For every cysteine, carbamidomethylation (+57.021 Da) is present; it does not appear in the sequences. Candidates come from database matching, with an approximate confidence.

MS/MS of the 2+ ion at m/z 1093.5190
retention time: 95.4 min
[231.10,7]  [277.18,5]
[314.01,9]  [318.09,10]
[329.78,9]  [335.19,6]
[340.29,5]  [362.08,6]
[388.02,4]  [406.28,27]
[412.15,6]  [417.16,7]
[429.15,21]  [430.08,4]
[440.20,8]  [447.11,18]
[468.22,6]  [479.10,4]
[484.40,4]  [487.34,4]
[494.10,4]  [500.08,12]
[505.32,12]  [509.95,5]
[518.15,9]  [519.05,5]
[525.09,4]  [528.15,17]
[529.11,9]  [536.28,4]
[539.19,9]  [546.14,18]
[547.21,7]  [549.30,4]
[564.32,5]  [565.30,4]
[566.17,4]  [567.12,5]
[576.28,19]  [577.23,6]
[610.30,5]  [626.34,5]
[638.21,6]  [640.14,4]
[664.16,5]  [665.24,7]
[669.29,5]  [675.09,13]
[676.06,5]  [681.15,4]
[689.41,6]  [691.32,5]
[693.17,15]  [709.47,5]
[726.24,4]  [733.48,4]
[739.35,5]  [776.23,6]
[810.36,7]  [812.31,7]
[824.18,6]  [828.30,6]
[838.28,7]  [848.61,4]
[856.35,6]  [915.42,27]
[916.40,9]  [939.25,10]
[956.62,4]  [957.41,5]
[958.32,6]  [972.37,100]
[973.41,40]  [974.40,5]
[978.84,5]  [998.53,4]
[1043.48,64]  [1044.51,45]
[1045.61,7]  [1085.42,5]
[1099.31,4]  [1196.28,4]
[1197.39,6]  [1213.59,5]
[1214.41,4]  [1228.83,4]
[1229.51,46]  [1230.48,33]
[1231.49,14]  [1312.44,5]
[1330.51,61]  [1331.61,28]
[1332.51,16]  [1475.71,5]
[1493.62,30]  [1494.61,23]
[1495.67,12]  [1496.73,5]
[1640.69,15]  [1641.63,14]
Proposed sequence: ESDDVFYTWAGPEIAVASTK (confidence 0.99)
Modifications: none; Monoisotopic mass: 2185.0215 Da; Precursor error: +0.9 ppm; Intensity explained: 71%; Bond coverage: 13 of 19; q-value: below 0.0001; From protein: Glutamine--fructose-6-phosphate aminotransferase [isomerizing] (glmS, D6GSZ2); Taxon: Filifactor alocis; Measured neutral mass: 2185.023 Da
Peaks accounted for:
mz,ion
335.19,y3
406.28,y4
505.32,y5
576.28,y6
689.41,y7
915.42,y9
972.37,y10
1043.48,y11
1229.51,y12
1330.51,y13
1493.62,y14
1640.69,y15
447.11,b4
546.14,b5
693.17,b6
856.35,b7
957.41,b8
1214.41,b10
231.10,y2-NH3
318.09,y3-NH3
1475.71,y14-H2O
314.01,b3-H2O
429.15,b4-H2O
528.15,b5-H2O
675.09,b6-H2O
838.28,b7-H2O
939.25,b8-H2O
518.15,a5
665.24,a6
828.30,a7
430.08,b4-H2O+i
547.21,b5+i
577.23,y6+i
676.06,b6-H2O+i
916.40,y9+i
973.41,y10+i
1044.51,y11+i
1230.48,y12+i
1331.61,y13+i
1494.61,y14+i
1641.63,y15+i

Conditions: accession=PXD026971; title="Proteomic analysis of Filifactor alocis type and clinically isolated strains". Derived from Filifactor alocis. The study compares the whole proteomes of a Filifactor alocis reference strain and nine clinical oral isolates by label-free quantification, in triplicate cultures per strain. Strains carrying the RTX toxin gene ftxA are compared with strains lacking it. Digestion: trypsin. Acquired on Orbitrap Fusion with HCD. Fragments were measured at unit resolution, so match them within 0.5 m/z.